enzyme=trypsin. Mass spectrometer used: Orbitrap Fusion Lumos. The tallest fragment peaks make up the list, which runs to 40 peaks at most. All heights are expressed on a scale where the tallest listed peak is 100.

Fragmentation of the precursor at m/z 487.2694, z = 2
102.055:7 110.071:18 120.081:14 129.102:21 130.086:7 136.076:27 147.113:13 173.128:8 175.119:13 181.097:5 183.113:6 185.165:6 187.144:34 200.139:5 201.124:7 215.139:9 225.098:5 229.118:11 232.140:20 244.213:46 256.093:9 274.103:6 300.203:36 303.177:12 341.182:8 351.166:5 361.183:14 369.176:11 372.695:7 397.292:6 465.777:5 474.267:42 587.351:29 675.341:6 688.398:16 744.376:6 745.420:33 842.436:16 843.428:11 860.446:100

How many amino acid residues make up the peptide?
Number of residues: 9.

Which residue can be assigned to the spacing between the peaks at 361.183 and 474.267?
With a residue mass of 113.084, leucine or isoleucine (L/I) matches the gap of 113.084.

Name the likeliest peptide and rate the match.
  LN[+0.9840]GTIIEGR | 0.99

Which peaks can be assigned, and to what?
imm. E 102.055; y1 175.119; TI-CO internal 187.144; a2 201.124; TI internal 215.139; b2 229.118; y2 232.140; N[+0.9840]GT-H2O internal 256.093; N[+0.9840]GT internal 274.103; y3 361.183; b4-H2O 369.176; y4 474.267; y5 587.351; y6 688.398; y7 745.420; y8-H2O 842.436; y8-NH3 843.428; y8 860.446

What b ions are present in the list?
b2.